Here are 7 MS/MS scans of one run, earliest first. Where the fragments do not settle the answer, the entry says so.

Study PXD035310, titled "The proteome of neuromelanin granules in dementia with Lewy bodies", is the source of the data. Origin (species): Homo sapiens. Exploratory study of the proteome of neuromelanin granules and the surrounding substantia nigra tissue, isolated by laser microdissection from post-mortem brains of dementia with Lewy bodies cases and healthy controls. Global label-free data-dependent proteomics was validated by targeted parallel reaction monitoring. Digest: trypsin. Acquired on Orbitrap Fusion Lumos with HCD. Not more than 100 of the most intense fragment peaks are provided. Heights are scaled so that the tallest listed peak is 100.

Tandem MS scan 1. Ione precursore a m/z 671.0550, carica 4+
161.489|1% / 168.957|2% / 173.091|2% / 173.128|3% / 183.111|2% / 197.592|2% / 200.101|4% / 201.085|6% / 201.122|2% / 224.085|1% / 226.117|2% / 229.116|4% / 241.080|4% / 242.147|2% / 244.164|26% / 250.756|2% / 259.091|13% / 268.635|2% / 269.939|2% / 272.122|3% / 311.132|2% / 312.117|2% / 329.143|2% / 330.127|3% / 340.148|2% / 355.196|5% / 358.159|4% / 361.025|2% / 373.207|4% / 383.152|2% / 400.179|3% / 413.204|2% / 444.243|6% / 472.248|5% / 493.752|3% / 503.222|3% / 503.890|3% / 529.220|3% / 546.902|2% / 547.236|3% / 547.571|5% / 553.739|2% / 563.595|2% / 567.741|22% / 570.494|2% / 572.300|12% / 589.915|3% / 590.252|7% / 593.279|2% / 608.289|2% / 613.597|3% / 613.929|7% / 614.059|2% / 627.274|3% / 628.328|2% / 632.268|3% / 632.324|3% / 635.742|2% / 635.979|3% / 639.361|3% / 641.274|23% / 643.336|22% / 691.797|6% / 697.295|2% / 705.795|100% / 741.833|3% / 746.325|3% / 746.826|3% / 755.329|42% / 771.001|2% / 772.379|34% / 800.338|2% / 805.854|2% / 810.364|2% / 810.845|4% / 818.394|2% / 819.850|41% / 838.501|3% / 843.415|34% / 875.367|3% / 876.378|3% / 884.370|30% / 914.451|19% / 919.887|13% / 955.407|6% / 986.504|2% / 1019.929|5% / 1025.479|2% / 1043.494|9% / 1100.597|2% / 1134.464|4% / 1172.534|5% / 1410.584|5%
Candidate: RPSPH[+57.0215]DEEEFEVEEAAEAQAEPK, probability 40%; or [+57.0215]-RPSPHDEEEFEVEEAAEAQAEPK, probability 20%
These differ only in where the modification sits.
Marked peaks (first sequence):
internal EA-CO 173.091
internal AQ 200.101
internal EA 201.085
internal EV-CO 201.122
internal EV 229.116
internal EE-H2O 241.080
y2 244.164
internal EE 259.091
internal EAA 272.122
internal EAQ-H2O 311.132
internal EEA-H2O 312.117
internal EAQ 329.143
internal EEA 330.127
internal EVE-H2O 340.148
y3-H2O 355.196
internal EVE 358.159
y3 373.207
internal AEAQ 400.179
y8-H2O(2+) 413.204
y4 444.243
b8(2+) 503.222
b12(3+) 503.890
b13(3+) 546.902
b13(3+)+i 547.236
b13(3+)+2i 547.571
b9(2+) 567.741
y5 572.300
b14(3+) 589.915
b15(3+) 613.597
b10-H2O(2+) 632.268
b5 632.324
b10(2+) 641.274
y6 643.336
b11(2+) 705.795
b12-H2O(2+) 746.325
b12-H2O(2+)+i 746.826
b12(2+) 755.329
y7 772.379
b13-H2O(2+) 810.845
b13(2+) 819.850
y8 843.415
b14-H2O(2+) 875.367
b14(2+) 884.370
y9 914.451
b15(2+) 919.887
b16(2+) 955.407
b17(2+) 1019.929
y10-H2O 1025.479
y10 1043.494
b9 1134.464
y11 1172.534
b11 1410.584

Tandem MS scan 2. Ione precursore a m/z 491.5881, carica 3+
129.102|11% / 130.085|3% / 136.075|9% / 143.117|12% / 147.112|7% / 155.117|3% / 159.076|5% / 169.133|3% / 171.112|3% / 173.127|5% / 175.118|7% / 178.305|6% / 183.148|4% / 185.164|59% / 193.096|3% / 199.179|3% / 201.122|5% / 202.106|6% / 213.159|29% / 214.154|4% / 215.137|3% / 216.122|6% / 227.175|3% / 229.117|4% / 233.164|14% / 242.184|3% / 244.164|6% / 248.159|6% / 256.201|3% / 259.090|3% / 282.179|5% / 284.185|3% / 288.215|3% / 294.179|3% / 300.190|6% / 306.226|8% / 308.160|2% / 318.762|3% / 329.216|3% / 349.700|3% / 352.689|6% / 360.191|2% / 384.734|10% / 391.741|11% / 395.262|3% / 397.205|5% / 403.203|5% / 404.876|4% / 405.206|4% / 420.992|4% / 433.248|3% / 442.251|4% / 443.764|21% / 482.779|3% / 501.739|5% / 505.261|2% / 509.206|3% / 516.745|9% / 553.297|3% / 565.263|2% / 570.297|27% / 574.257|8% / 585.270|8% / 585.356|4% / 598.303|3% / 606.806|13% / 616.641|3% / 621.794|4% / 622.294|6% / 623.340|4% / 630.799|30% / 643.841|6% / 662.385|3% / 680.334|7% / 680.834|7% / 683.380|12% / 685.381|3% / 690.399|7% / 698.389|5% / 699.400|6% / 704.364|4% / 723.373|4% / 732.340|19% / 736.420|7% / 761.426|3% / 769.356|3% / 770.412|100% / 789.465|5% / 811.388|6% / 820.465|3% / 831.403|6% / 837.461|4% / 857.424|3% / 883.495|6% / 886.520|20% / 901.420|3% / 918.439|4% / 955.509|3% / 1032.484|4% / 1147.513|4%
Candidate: IVLDNSVFSEH[+57.0215]R, probability 55%; or IVLDNSVFSE[+57.0215]HR, probability 15%
These differ only in where the modification sits.
Marked peaks (first sequence):
y1 175.118
a2 185.164
b2 213.159
y8(2+) 516.745
y9(2+) 574.257
y4 585.270
y10-H2O(2+) 621.794
y10-H2O(2+)+i 622.294
y10(2+) 630.799
y11(2+) 680.334
y11(2+)+i 680.834
y5 732.340
y6 831.403
y7-NH3 901.420
y7 918.439
y8 1032.484
y9 1147.513

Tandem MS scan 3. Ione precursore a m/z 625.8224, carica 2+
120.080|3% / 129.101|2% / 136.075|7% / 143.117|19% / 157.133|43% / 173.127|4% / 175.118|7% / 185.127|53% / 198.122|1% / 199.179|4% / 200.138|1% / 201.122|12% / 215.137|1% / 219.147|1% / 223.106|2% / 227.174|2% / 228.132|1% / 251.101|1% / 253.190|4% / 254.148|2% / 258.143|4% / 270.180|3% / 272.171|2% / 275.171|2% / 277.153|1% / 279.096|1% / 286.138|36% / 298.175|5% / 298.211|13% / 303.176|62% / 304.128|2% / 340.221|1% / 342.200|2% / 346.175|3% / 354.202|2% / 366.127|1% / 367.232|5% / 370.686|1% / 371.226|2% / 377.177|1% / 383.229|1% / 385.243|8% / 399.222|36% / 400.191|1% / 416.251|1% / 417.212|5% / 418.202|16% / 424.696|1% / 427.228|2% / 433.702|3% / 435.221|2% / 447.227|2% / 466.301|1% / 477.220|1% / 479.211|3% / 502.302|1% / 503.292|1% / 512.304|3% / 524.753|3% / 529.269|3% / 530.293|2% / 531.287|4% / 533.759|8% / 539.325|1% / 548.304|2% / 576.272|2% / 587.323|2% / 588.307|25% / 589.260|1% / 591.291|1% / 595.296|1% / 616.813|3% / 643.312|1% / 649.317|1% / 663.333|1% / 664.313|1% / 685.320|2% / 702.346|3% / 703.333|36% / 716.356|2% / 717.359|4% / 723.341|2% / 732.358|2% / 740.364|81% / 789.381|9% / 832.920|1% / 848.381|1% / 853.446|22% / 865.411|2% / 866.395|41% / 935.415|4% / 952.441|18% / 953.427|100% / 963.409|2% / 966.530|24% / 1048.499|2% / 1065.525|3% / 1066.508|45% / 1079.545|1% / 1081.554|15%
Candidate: ALLSYDGLN[+0.9840]QR, probability 98%
Calculated monoisotopic mass: 1249.6303 Da; Backbone bonds with an ion: 9 of 10; Taxon: Homo sapiens
Marked peaks:
imm. Y 136.075
a2 157.133
internal LS-CO 173.127
y1 175.118
b2 185.127
internal LL-CO 199.179
internal LS 201.122
internal SY-CO 223.106
internal LL 227.174
internal SY 251.101
internal YD 279.096
internal DGL 286.138
b3 298.211
y2 303.176
internal SYD 366.127
b4-H2O 367.232
b4 385.243
y3-H2O 400.191
y3 418.202
y7-H2O(2+) 424.696
y7(2+) 433.702
y8(2+) 477.220
internal LSYD 479.211
y9-H2O(2+) 524.753
b5-H2O 530.293
y4 531.287
y9(2+) 533.759
b5 548.304
y5 588.307
prec-H2O(2+) 616.813
b6 663.333
y6-H2O 685.320
b7-H2O 702.346
y6 703.333
y7-H2O 848.381
y7 866.395
y8-H2O 935.415
y8 953.427
y9-H2O 1048.499
y9 1066.508

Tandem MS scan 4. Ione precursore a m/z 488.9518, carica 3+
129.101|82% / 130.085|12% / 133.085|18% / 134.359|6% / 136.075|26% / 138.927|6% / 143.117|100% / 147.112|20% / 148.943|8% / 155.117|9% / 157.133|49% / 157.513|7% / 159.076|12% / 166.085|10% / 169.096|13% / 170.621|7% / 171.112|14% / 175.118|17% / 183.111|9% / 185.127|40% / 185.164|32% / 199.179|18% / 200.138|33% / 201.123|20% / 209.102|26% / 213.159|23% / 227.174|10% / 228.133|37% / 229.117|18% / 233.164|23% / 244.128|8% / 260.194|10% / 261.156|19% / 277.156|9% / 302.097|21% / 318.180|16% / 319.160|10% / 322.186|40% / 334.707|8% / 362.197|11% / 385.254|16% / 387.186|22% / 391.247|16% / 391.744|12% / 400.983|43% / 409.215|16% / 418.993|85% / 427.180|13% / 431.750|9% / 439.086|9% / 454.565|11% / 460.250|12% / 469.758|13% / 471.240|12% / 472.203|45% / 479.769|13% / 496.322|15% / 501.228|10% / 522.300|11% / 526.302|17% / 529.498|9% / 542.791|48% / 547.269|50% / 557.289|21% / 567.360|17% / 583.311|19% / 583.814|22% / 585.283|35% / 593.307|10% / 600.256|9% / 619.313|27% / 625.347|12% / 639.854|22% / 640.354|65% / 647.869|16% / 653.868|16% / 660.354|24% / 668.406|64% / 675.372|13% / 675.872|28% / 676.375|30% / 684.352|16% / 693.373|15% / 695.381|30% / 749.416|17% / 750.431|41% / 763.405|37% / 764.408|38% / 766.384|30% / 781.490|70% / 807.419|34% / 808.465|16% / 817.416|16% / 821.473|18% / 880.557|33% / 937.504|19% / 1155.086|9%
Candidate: [+57.0215]-LGEDIVITAHVLK, probability 70%
Marked peaks:
y1-H2O 129.101
y1-NH3 130.085
a1 143.117
y1 147.112
b1 171.112
a2 200.138
b2 228.133
y2 260.194
internal GED 302.097
y6(2+) 334.707
y7(2+) 391.247
internal TAHV 409.215
b4 472.203
y4 496.322
a5 557.289
y5 567.360
b5 585.283
y12(2+) 647.869
y6 668.406
b6 684.352
y7 781.490
y8 880.557

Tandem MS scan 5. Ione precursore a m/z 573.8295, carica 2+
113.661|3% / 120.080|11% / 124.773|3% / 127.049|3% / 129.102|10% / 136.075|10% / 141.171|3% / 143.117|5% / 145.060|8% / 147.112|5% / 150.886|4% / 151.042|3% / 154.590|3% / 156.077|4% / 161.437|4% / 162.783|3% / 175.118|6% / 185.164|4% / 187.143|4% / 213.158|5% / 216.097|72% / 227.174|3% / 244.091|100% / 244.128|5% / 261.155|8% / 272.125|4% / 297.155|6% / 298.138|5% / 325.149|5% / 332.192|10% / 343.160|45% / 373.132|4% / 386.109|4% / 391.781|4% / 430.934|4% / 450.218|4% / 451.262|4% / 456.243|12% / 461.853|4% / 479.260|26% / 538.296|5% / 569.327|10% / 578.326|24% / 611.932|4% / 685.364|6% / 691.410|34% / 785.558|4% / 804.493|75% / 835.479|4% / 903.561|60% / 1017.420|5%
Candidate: [+57.0215]-DAVLLVFANK, probability 60%; or D[+57.0215]AVLLVFANK, probability 10%
These differ only in where the modification sits.
Marked peaks (first sequence):
imm. F 120.080
y1-H2O 129.102
a1 145.060
y1 147.112
internal VL-CO 185.164
internal VL 213.158
a2 216.097
internal LL 227.174
b2 244.091
y2-NH3 244.128
y2 261.155
b3-H2O 325.149
y3 332.192
b3 343.160
b4 456.243
y4 479.260
b5 569.327
y5 578.326
y6 691.410
y7 804.493
y8 903.561

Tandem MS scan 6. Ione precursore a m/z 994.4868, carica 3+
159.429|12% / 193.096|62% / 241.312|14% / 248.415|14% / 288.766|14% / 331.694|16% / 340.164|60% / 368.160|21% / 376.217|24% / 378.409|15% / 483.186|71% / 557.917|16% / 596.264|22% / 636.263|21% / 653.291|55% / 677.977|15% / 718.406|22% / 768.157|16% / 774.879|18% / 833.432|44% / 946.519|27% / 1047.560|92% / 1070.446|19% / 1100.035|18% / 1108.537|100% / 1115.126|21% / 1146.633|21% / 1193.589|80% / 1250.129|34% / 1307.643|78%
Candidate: [+57.0215]-YFDLGLPNRDQTDDQVTIDSALATQK, probability 35%
Marked peaks:
a1 193.096
a2 340.164
b2 368.160
y3 376.217
b3 483.186
b4 596.264
b5 653.291
y7 718.406
y8 833.432
y9 946.519
y10 1047.560
y20-NH3(2+) 1100.035
y20(2+) 1108.537
y11 1146.633
y22(2+) 1193.589
y23(2+) 1250.129
y24(2+) 1307.643

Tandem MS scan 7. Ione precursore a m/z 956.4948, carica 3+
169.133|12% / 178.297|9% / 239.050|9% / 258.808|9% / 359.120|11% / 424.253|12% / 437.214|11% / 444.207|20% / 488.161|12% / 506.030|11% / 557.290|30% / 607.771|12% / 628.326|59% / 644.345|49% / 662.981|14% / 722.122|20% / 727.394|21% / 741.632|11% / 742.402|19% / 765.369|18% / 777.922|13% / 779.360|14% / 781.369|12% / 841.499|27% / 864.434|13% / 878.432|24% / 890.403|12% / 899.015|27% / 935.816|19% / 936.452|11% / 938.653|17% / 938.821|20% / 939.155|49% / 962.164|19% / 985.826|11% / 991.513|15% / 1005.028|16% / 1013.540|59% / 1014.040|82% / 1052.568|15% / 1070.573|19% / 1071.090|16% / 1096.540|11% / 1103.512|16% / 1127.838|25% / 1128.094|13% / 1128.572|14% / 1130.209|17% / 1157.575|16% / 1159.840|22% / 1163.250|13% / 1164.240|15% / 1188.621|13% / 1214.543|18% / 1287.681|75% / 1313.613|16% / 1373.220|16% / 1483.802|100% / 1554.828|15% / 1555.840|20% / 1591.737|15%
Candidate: [+57.0215]-LSDALAVEDDQVAPVPLNVVETSSSVR, probability 30%
Marked peaks:
internal DDQ 359.120
internal VPLN 424.253
b4 444.207
internal EDDQ 488.161
b5 557.290
b6 628.326
y12(2+) 644.345
b7 727.394
y14(2+) 742.402
y7 765.369
y15(2+) 777.922
y8 864.434
b11 1214.543
y12 1287.681
b12 1313.613
y14 1483.802
y15 1554.828
y15+i 1555.840